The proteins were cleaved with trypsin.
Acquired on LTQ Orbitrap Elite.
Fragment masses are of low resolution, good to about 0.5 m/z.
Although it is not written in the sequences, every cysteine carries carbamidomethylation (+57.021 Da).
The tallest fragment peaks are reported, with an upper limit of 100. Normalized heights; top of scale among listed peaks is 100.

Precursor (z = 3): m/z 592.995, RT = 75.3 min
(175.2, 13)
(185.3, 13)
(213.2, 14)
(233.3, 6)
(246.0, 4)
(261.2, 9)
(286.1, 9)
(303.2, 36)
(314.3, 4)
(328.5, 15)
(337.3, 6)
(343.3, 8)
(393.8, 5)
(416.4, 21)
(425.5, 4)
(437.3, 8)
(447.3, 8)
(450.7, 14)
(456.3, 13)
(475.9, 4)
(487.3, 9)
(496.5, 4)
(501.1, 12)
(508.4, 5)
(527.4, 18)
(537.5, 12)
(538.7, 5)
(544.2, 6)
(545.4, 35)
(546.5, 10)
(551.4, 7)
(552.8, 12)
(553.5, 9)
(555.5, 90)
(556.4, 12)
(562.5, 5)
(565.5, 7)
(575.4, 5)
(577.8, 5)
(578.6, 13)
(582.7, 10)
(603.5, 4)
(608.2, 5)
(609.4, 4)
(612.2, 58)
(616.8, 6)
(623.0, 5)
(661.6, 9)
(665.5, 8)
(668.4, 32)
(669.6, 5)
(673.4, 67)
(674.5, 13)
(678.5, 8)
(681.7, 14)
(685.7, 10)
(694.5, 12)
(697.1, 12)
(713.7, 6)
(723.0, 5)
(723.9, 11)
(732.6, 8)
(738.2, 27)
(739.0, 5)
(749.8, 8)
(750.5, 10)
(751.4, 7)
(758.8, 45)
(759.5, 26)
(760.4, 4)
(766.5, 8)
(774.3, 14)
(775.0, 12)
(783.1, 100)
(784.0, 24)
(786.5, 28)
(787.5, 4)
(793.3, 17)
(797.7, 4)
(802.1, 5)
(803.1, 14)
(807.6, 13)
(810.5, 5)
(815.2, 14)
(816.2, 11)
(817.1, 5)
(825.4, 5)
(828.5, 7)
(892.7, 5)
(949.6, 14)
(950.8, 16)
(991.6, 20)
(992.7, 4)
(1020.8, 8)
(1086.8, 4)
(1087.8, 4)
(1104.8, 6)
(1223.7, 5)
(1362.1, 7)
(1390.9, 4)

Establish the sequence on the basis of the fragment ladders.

Precursor: m/z 592.995; charge: 3+; neutral mass: 1775.963 Da.

The y series is read from the C-terminus and starts from water plus a proton (19.018):
y1 175.2: +156.2 = R
y2 303.2: +128.0 = K/Q
y3 416.4: +113.2 = L/I
y4 545.4: +129.0 = E
y5 673.4: +128.0 = K/Q
y6 786.5: +113.1 = L/I
y7 949.6: +163.1 = Y
From the end of the y ladder to the whole peptide (MH+): 827.4 = residues not identified by this step

b series (read from the N-terminus; start 1.007, a proton):
b2 213.2: +212.2 = a gap (could be D + P, or L/I + V, in either order)
b3 314.3: +101.1 = T
b5 456.3: +142.0 = a mass that would fit A + A
b7 668.4: +212.1 = a gap (could be D + P, or L/I + V, in either order)
b8 828.5: +160.1 = C(+57.02)
b9 991.6: +163.1 = Y
b10 1104.8: +113.2 = L/I

Partial sequence: {212.2}T{142.0}{212.1}CYL(K/Q)EL(K/Q)R. L = Leu or Ile.

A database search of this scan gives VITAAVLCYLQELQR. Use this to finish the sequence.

VI weighs 212.152, for the gap of 212.2.
AA weighs 142.074, for the gap of 142.0.
VL weighs 212.152, for the gap of 212.1.
Total: 1775.960 Da calculated, 1775.963 Da from the precursor.

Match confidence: 99%
Interpreted peaks:
175.2,y1 +R
303.2,y2 +Q
416.4,y3 +L
545.4,y4 +E
673.4,y5 +Q
337.3,y5^2
786.5,y6 +L
393.8,y6^2
949.6,y7 +Y
612.2,y9^2 +LC
661.6,y10^2 +V
697.1,y11^2 +A
732.6,y12^2 +A
783.1,y13^2 +T
213.2,b2 +VI
314.3,b3 +T
456.3,b5 +AA
668.4,b7 +VL
828.5,b8 +C
991.6,b9 +Y
496.5,b9^2
1104.8,b10 +L
552.8,b10^2
616.8,b11^2 +Q
681.7,b12^2 +E
738.2,b13^2 +L
802.1,b14^2 +Q
810.5,b8-18
487.3,b9-18^2
185.3,a2
527.4,y4-18 or a6
555.5,y8^2 or b6
546.5,y4 iso1
669.6,b7 iso1
674.5,y5 iso1
787.5,y6 iso1
992.7,b9 iso1